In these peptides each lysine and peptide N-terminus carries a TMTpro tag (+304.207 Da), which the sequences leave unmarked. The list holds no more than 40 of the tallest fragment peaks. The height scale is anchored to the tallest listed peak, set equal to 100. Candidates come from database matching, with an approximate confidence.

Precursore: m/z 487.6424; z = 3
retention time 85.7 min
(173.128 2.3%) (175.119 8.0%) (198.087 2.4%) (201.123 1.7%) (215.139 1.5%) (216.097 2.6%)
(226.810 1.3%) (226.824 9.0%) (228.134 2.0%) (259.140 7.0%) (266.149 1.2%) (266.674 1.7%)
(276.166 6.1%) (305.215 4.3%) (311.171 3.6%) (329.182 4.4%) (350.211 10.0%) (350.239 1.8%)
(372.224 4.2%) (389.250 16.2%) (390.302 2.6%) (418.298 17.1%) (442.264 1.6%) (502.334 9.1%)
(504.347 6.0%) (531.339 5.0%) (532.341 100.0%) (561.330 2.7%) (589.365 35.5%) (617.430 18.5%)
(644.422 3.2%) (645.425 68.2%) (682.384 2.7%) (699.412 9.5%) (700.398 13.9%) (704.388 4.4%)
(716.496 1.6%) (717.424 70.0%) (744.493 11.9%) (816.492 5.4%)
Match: LNLVQSIITR [almost certain, 99%]
Modifications: only the fixed ones | Calculated monoisotopic mass: 1459.9047 Da | Precursor mass error: +0.5 ppm | Share of listed intensity explained: 93% | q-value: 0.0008 | Order not fixed by the main ion series: none
Ions assigned: 173.128 is internal SI-CO | 175.119 is y1 | 198.087 is internal QS-H2O | 201.123 is internal SI | 215.139 is internal IT | 216.097 is internal QS | 228.134 is internal NL | 259.140 is y2-NH3 | 276.166 is y2 | 305.215 is cleaved tag | 311.171 is internal QSI-H2O | 329.182 is internal QSI | 350.211 is y6-H2O 2+ | 372.224 is y3-NH3 | 389.250 is y3 | 390.302 is a1 | 418.298 is b1 | 442.264 is internal QSII | 502.334 is y4 | 504.347 is a2 | 532.341 is b2 | 589.365 is y5 | 617.430 is a3 | 645.425 is b3 | 699.412 is y6-H2O | 700.398 is y6-NH3 | 716.496 is a4 | 717.424 is y6 | 744.493 is b4 | 816.492 is y7

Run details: For digestion, trypsin was used. Measured on Orbitrap Fusion Lumos.